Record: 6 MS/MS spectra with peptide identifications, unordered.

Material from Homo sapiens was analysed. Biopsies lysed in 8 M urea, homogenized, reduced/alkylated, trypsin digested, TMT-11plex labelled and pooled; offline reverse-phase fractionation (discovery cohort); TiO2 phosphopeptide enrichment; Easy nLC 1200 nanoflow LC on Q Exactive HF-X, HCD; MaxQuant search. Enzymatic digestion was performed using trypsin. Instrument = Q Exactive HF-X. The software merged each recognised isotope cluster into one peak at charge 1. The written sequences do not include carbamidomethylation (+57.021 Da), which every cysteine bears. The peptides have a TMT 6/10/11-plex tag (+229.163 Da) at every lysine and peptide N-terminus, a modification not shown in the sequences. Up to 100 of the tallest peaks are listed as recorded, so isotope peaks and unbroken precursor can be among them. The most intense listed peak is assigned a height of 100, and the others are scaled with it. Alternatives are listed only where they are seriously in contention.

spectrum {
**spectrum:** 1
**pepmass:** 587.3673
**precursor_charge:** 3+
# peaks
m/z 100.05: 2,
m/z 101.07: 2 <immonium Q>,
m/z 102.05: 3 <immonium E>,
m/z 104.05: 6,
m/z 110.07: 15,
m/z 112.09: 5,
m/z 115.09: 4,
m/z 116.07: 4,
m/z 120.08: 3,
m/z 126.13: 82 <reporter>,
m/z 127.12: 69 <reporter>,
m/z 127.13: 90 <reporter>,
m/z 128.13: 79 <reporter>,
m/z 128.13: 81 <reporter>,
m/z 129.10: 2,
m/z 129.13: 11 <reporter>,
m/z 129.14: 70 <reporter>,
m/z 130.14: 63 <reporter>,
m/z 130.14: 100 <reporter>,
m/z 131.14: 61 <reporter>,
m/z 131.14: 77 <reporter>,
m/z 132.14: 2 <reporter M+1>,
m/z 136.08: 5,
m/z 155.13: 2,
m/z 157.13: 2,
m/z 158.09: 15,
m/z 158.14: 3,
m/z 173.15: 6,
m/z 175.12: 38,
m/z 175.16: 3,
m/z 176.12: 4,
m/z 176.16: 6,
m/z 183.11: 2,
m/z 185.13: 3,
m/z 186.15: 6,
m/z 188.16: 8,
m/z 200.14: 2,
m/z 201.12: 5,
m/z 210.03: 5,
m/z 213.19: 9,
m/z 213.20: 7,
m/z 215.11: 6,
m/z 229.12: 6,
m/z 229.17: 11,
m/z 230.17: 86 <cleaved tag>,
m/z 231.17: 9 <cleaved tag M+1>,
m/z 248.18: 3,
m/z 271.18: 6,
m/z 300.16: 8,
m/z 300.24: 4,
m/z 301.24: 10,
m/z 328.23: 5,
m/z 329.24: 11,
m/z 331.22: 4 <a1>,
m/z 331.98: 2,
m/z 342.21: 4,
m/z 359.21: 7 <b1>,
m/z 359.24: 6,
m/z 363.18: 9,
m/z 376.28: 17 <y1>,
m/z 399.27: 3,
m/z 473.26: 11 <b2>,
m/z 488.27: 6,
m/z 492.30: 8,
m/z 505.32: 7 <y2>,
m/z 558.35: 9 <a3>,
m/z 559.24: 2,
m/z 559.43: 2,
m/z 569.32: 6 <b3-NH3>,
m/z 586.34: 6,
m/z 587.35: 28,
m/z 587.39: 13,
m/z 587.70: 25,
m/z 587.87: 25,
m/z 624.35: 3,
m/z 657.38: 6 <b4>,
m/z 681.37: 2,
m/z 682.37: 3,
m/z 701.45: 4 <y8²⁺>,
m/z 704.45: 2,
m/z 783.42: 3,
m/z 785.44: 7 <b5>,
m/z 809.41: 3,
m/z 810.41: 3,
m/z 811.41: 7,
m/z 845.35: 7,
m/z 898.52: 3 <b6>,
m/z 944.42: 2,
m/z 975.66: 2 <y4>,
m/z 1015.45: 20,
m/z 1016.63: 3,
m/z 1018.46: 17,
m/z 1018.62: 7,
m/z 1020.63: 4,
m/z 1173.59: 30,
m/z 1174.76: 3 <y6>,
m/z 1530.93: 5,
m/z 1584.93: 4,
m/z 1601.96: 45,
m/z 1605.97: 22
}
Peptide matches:
  ENIAQLKEK [90%]
Precursor mass error: -0.7 ppm

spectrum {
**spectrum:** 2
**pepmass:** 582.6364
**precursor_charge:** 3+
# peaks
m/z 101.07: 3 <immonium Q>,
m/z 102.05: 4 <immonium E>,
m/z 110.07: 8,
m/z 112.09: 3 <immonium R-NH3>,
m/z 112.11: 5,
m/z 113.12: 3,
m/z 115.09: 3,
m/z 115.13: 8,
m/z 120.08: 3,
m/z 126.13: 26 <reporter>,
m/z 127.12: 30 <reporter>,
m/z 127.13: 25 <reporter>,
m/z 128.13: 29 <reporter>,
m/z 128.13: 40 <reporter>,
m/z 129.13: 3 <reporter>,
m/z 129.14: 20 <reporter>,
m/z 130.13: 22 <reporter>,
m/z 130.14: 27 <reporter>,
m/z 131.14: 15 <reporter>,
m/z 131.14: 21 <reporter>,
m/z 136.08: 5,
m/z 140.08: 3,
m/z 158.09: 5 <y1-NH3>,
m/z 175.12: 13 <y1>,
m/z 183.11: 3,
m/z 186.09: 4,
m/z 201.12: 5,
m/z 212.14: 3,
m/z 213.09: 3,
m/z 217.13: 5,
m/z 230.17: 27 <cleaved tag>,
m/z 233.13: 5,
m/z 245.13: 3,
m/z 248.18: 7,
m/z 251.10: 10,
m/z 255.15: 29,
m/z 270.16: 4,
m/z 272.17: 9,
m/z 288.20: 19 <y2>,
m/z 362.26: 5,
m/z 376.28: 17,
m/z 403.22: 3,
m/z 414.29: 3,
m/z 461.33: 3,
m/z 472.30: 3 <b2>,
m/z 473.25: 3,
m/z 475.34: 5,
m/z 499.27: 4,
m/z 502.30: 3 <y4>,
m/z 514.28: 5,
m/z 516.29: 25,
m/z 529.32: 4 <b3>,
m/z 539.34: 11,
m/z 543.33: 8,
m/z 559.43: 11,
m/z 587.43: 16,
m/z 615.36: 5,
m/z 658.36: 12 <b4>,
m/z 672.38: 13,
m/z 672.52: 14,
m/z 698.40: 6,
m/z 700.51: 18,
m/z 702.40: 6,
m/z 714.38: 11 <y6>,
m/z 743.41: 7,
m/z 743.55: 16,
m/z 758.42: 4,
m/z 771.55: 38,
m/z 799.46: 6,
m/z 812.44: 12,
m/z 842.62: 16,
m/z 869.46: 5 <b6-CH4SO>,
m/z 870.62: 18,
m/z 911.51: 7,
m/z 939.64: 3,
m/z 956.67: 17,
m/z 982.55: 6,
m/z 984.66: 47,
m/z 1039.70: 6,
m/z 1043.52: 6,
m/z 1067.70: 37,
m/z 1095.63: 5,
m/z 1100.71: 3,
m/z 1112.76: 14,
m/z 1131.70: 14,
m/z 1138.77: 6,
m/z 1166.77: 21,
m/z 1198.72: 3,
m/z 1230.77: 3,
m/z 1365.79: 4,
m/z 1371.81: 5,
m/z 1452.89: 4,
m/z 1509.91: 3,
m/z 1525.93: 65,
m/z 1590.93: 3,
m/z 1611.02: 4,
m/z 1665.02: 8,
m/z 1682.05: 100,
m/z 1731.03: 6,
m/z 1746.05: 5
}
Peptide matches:
  IEGEM(ox)QVPDVDIR [90%]
Precursor mass error: +0.3 ppm

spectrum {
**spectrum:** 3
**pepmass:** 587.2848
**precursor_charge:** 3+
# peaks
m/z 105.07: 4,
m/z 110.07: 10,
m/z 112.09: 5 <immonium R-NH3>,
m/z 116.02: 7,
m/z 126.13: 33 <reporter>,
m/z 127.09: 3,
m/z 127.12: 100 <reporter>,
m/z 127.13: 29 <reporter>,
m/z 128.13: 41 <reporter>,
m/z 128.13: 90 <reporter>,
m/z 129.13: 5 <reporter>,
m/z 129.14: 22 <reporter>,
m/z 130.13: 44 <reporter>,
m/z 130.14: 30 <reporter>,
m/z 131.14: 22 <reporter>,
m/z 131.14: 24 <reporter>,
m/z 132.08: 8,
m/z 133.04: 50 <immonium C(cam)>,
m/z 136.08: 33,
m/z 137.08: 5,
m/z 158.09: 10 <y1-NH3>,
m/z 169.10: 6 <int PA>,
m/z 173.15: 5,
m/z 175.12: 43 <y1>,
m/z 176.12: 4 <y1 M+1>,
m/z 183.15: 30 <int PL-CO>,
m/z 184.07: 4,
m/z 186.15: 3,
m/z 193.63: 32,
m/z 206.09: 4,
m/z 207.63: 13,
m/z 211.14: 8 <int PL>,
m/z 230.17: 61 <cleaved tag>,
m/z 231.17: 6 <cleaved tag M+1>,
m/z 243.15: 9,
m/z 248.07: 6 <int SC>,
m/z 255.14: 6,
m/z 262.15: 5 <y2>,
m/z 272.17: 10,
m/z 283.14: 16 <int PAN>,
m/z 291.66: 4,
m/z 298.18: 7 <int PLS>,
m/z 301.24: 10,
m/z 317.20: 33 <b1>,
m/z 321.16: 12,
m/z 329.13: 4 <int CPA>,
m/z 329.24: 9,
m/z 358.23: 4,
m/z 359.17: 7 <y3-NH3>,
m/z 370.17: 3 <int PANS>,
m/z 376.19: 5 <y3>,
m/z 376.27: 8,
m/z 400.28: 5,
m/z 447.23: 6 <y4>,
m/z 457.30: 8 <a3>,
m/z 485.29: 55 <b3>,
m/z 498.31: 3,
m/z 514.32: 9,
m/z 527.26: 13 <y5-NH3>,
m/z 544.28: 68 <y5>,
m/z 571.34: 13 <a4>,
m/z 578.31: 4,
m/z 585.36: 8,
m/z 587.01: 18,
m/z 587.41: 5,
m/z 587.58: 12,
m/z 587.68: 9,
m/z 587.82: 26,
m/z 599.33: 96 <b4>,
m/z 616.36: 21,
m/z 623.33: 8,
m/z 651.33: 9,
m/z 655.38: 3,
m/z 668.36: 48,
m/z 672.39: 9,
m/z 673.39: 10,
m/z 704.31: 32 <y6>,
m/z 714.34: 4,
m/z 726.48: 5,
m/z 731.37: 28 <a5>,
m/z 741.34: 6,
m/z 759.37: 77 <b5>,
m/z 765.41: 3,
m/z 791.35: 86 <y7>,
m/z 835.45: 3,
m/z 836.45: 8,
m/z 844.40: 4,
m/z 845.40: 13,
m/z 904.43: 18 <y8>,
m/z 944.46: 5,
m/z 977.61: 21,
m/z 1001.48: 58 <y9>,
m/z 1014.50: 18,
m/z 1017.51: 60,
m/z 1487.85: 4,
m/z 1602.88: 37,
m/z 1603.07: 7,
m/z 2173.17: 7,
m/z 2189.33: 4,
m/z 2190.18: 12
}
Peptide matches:
  SPANCPLSCPANSR [99%]
Precursor mass error: -1.1 ppm

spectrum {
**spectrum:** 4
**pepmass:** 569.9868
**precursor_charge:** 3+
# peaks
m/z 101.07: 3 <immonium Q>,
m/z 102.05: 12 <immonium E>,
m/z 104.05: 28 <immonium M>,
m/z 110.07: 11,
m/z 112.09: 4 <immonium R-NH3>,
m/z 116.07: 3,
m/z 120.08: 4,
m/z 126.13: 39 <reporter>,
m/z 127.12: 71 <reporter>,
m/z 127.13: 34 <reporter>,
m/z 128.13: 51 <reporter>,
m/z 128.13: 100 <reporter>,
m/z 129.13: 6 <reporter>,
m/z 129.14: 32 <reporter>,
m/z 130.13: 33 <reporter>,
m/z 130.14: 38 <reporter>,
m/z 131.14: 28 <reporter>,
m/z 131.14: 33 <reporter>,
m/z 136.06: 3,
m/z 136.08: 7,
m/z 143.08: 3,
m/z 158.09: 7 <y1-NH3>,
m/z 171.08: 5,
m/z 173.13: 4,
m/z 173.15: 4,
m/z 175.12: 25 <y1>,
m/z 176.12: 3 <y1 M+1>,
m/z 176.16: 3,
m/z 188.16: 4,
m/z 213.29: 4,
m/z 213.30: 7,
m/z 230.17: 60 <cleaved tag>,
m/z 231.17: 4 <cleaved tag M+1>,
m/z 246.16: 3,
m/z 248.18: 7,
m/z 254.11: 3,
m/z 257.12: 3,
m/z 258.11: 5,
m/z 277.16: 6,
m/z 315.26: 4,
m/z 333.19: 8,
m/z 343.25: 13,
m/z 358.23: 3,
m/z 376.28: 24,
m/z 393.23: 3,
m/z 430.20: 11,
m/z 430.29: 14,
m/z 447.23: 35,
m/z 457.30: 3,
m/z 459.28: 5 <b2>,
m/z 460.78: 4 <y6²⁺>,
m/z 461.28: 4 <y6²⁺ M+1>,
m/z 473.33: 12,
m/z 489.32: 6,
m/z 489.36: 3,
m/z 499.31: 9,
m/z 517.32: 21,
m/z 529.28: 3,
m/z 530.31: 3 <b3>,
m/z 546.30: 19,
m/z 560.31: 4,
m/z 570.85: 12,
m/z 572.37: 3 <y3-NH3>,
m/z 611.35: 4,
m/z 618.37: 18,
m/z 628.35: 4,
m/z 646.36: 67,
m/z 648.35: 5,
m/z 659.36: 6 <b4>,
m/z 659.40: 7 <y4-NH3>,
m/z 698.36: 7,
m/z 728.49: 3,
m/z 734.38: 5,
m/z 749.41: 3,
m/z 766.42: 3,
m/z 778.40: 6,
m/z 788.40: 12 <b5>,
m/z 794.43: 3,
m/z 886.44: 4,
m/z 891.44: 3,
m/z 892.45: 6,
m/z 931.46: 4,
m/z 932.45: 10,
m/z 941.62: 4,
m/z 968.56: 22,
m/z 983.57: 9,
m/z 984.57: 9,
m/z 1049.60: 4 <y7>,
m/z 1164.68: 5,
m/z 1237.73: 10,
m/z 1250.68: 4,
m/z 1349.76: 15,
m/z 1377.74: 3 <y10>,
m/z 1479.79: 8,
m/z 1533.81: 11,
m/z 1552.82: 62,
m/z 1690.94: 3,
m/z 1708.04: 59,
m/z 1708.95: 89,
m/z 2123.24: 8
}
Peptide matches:
  TQAEEMLSGKR [90%]
Precursor mass error: -0.3 ppm

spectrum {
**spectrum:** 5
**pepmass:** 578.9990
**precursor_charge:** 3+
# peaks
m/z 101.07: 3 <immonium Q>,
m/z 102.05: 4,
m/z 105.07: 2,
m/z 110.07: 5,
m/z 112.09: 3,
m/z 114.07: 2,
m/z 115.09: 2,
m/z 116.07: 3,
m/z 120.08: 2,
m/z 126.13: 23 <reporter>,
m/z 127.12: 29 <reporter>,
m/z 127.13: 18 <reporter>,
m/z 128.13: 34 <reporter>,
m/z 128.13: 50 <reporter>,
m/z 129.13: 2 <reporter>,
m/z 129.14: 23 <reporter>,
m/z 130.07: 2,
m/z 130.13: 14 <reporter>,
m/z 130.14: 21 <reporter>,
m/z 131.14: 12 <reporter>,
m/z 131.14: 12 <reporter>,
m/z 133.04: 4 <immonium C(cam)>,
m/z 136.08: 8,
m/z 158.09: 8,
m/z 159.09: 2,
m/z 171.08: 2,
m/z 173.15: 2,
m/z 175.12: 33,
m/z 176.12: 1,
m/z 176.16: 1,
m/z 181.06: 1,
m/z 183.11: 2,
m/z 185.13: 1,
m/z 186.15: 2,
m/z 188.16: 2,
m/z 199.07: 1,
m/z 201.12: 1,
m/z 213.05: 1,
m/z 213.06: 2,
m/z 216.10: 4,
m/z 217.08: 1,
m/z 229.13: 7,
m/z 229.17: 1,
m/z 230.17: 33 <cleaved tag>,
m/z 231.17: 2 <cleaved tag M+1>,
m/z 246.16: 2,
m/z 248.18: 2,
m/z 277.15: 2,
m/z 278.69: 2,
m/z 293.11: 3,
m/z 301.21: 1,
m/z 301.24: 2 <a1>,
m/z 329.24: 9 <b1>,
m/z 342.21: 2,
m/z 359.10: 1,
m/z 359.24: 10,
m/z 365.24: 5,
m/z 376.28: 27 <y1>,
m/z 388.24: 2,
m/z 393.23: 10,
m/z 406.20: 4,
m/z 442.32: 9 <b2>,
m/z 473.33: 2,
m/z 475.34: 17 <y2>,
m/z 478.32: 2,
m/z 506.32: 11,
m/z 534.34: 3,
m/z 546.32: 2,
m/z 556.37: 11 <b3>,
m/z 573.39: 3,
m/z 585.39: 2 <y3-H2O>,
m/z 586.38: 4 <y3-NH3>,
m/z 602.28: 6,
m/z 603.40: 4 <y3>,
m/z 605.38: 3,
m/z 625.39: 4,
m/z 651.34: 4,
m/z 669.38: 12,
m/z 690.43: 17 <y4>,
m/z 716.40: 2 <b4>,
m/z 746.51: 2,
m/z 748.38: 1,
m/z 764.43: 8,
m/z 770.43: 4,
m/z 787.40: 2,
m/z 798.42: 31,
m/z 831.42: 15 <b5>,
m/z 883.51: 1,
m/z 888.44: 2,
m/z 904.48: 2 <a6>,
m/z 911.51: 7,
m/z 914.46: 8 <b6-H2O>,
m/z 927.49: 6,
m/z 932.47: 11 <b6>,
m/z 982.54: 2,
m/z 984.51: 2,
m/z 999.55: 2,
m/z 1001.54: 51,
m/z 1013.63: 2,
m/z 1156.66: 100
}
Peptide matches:
  VLNCDTISQVK [99%]
Precursor mass error: +0.0 ppm

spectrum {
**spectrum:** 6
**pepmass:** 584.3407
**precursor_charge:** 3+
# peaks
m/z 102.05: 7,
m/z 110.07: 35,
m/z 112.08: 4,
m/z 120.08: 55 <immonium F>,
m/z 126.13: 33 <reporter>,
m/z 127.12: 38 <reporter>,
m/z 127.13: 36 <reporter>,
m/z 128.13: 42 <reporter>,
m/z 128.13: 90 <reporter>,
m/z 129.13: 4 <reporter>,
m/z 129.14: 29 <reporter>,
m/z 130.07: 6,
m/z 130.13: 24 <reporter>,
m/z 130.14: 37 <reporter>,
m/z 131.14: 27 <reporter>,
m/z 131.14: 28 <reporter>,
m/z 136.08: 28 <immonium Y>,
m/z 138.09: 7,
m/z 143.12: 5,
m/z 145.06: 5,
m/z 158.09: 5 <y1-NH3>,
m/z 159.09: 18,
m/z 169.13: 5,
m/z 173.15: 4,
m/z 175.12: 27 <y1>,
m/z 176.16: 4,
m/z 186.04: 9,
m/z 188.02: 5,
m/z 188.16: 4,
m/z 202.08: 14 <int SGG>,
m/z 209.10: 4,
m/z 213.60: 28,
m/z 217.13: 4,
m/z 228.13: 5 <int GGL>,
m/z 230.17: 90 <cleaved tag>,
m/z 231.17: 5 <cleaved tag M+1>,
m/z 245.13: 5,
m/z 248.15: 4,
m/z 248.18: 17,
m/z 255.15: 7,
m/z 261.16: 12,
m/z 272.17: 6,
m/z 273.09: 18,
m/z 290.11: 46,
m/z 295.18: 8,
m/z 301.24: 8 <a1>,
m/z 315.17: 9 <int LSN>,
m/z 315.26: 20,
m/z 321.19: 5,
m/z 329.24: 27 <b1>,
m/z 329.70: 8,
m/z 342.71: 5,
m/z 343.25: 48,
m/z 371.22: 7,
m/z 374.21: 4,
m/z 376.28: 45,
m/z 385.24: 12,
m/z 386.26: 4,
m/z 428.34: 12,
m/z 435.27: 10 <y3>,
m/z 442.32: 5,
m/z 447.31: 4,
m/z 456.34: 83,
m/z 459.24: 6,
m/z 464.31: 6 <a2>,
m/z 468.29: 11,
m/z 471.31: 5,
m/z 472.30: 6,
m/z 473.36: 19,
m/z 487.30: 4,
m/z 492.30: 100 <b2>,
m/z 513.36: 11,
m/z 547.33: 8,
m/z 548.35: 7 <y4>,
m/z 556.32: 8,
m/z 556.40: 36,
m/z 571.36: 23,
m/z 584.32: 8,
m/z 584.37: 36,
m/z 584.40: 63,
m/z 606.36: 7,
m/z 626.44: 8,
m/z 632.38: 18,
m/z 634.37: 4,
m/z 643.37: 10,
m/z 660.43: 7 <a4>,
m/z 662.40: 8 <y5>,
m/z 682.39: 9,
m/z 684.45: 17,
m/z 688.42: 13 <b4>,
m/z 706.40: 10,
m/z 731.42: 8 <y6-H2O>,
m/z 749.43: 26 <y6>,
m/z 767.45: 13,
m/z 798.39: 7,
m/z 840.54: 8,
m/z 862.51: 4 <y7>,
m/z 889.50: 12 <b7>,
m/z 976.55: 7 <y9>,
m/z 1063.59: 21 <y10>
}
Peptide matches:
  VYPVSGGLSNLLFR [99%]
Precursor mass error: +1.3 ppm